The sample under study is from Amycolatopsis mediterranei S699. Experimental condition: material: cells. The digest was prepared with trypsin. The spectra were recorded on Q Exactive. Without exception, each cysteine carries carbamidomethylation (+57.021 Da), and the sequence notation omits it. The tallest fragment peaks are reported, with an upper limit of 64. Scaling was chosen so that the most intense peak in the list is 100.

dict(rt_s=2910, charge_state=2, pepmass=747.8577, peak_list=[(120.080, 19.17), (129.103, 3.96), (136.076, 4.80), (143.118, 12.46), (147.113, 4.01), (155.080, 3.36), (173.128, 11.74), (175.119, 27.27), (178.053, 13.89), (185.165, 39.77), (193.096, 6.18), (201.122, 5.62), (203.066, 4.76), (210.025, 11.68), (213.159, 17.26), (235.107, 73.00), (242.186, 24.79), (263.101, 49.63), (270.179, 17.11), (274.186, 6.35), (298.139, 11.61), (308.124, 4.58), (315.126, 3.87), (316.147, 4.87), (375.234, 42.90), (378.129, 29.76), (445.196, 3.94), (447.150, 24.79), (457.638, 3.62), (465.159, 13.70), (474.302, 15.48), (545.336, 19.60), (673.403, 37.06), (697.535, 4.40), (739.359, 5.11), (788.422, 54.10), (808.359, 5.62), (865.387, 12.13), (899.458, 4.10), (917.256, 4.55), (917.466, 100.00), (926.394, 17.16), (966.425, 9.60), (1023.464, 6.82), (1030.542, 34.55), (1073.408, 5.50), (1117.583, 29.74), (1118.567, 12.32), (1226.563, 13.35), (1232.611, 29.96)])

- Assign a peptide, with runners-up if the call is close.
  DFDSLEDQAVTVR
Match confidence: 99%

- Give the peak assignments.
  Imm-F: 120.08
internal SL-CO: 173.13
y1: 175.12
internal SL: 201.12
internal DS: 203.07
a2: 235.11
b2: 263.10
y2: 274.19
internal DSL-H2O: 298.14
internal DSL: 316.15
y3: 375.23
b3: 378.13
b4-H2O: 447.15
b4: 465.16
y4: 474.30
y5: 545.34
y6: 673.40
y7: 788.42
y8-H2O: 899.46
y8: 917.47
y9: 1030.54
y10: 1117.58
y11: 1232.61